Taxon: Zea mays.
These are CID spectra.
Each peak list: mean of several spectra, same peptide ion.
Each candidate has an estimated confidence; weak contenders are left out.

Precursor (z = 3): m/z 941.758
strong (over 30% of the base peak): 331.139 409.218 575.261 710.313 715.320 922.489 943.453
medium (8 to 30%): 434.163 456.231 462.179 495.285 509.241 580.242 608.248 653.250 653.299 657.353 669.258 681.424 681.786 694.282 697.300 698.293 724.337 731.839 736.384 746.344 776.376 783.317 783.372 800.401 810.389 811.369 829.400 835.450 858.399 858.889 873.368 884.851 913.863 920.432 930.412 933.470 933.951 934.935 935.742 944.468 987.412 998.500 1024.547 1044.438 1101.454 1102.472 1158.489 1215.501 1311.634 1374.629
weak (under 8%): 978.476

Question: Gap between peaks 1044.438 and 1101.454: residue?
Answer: Observed 57.016, residue mass 57.021, matched to glycine (G).

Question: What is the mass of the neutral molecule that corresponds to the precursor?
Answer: With 1.00728 as the proton mass, (m/z − 1.00728) × 3 = 2822.252 Da.

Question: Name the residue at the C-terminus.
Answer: That is arginine (R).

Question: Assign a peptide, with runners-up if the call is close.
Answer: INVEGSDLLGGGFDSFGGGGGGYGGSNYGR (prob. 99%)

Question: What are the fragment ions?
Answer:
- 509.241: y4
- 653.299: y6
- 710.313: y7
- 873.368: y8
- 930.412: y9
- 987.412: y10
- 1044.438: y11
- 1101.454: y12
- 1158.489: y13
- 1215.501: y14
- 608.248: y14^2
- 681.786: y15^2
- 884.851: y19^2
- 456.231: b4
- 715.320: b7
- 998.500: b10
- 1374.629: b14
- 697.300: b7-H2O
- 698.293: b7-NH3
- 810.389: b8-H2O
- 811.369: b8-NH3
- 935.742: prec-H2O^3

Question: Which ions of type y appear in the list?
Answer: y4, y6, y7, y8, y9, y10, y11, y12, y13, y14, y15 and y19.

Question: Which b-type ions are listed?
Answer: b4, b7, b10 and b14.

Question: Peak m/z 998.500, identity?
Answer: It is b10 at m/z 998.500: the first 10 residues (INVEGSDLLG), charge 1+.